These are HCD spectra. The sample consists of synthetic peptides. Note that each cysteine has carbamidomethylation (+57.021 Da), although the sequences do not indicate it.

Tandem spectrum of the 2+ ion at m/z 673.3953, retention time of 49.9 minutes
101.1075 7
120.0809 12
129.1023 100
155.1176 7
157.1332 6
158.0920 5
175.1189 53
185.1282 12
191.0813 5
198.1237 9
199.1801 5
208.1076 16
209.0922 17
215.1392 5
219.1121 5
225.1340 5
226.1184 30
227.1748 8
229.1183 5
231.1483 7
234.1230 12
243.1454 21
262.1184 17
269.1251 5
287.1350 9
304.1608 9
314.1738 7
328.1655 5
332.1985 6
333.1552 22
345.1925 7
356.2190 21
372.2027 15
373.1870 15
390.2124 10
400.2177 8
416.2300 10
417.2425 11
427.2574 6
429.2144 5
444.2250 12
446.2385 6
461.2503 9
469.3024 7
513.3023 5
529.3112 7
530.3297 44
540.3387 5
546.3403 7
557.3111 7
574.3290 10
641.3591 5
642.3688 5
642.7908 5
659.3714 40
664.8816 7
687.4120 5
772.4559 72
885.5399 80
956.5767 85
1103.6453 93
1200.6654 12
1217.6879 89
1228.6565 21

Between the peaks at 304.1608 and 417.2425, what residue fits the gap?
It works out to 113.0817, which fits leucine or isoleucine (L/I) (residue mass 113.0841).

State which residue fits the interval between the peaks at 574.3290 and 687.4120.
Subtraction gives 113.0830, which matches the residue mass of leucine or isoleucine (L/I) (113.0841).

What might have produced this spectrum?
KNFALLELLER
Chance of being right: 99%

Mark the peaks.
- 101.1075: a1
- 120.0809: immonium F
- 157.1332: internal AL-CO
- 158.0920: y1-NH3
- 175.1189: y1
- 185.1282: internal AL
- 199.1801: internal LL-CO
- 219.1121: internal FA
- 225.1340: b2-H2O
- 226.1184: b2-NH3
- 227.1748: internal LL
- 234.1230: internal NF-CO
- 243.1454: b2
- 262.1184: internal NF
- 287.1350: y2-NH3
- 304.1608: y2
- 332.1985: internal FAL
- 333.1552: internal NFA
- 356.2190: internal LLE
- 372.2027: b3-H2O
- 373.1870: b3-NH3
- 390.2124: b3
- 400.2177: y3-NH3
- 417.2425: y3
- 427.2574: internal ALLE
- 444.2250: b4-NH3
- 446.2385: internal NFAL
- 461.2503: b4
- 469.3024: internal LLEL
- 513.3023: y4-NH3
- 530.3297: y4
- 546.3403: a5
- 557.3111: b5-NH3
- 574.3290: b5
- 641.3591: y5-H2O
- 659.3714: y5
- 664.8816: precursor-NH3²⁺
- 687.4120: b6
- 772.4559: y6
- 885.5399: y7
- 956.5767: y8
- 1103.6453: y9
- 1200.6654: y10-NH3
- 1217.6879: y10